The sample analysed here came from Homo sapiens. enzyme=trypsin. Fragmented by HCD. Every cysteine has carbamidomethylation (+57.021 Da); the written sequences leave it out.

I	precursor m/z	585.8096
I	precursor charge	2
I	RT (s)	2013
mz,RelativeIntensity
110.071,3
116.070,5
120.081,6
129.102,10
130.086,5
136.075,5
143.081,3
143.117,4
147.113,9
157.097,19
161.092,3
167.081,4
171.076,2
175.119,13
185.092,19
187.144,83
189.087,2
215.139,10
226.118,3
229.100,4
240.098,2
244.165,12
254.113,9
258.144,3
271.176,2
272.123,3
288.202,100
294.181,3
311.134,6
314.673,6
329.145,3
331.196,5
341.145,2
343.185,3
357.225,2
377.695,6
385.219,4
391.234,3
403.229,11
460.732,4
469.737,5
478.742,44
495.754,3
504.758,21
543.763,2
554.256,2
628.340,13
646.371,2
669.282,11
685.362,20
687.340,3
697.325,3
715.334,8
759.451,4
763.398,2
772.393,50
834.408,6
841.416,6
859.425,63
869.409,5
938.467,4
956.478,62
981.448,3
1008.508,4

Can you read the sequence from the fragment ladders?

A neutral mass of 1169.605 Da follows from the precursor at m/z 585.8096 with charge 2+.

y ladder (C-terminus first), start = water + proton (19.018):
y1 175.119: +156.101 = R
y2 288.202: +113.083 = L/I
y3 403.229: +115.027 = a gap consistent with D
y5 628.340: +225.111 = tentatively P + Q, order unknown
y6 685.362: +57.022 = G
y7 772.393: +87.031 = S
y8 859.425: +87.032 = S
y9 956.478: +97.053 = P
From: last y ion; to: whole peptide (MH+); difference: 214.13 = tentatively L/I + T, order unknown

These steps get as far as <214.13>PSSG<225.111><115.027>LR, leaving the gaps open. L is written for L/I.

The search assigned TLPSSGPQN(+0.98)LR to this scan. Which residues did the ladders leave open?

The gap of 214.13 is TL, calculated 214.132.
The gap of 225.111 is PQ, calculated 225.111.
The gap of 115.027 is N(+0.98), calculated 115.027.
Calculated mass 1169.604 Da; observed 1169.605 Da.

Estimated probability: 98%
Interpreted peaks: 288.20 y2, 187.14 a2, 859.43 y8, 956.48 y9, 772.39 y7, 478.74 y9++, 685.36 y6, 157.10 internal PS-CO, 185.09 internal PS, 175.12 y1, 628.34 y5, 403.23 y3, 215.14 b2, 254.11 internal PSS-H2O, 314.67 y5++, 841.42 y8-H2O, 377.70 y7-H2O++, 469.74 y9-H2O++, 167.08 internal PS-H2O, 938.47 y9-H2O, 385.22 y3-H2O, 343.19 y6++, 272.12 internal PSS, 329.15 internal PSSG, 226.12 internal PQ, 294.18 b3-H2O, 554.26 internal PSSGPQ, 271.18 y2-NH3, 341.15 internal PQN(+0.98)